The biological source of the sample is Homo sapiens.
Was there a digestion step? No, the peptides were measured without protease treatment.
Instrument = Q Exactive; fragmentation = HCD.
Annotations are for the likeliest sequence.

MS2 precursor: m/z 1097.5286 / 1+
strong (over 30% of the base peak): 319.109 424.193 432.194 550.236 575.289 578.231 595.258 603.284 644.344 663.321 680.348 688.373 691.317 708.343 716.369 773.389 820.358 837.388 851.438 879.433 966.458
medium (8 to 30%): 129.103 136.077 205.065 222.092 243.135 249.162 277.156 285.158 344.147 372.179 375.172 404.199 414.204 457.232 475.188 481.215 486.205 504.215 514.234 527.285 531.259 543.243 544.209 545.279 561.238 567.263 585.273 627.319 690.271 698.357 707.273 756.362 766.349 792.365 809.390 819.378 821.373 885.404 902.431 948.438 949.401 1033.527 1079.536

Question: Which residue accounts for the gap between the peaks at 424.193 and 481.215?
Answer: Observed 57.022, residue mass 57.021, matched to glycine (G).

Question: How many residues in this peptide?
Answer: Residues: 9.

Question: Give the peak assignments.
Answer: 821.373 y7, 277.156 b2 +YL, 424.193 b3 +M(ox), 481.215 b4 +G, 595.258 b5 +N, 708.343 b6 +L, 837.388 b7 +E, 243.135 y2-H2O, 372.179 y3-H2O, 531.259 b5-CH4SO, 578.231 b5-NH3, 644.344 b6-CH4SO, 691.317 b6-NH3, 773.389 b7-CH4SO, 819.378 b7-H2O, 820.358 b7-NH3, 902.431 b8-CH4SO, 949.401 b8-NH3, 249.162 a2, 567.263 a5, 680.348 a6, 809.390 a7, 1033.527 p-CH4SO, 285.158 int. GNL, 319.109 int. M(ox)GN, 414.204 int. GNLE, 432.194 int. LM(ox)GN, 136.077 imm Y

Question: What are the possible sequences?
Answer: YLM(ox)GNLEEI (0.99)

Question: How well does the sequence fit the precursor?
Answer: Theoretical m/z 1097.5183; mass error +9.3 ppm.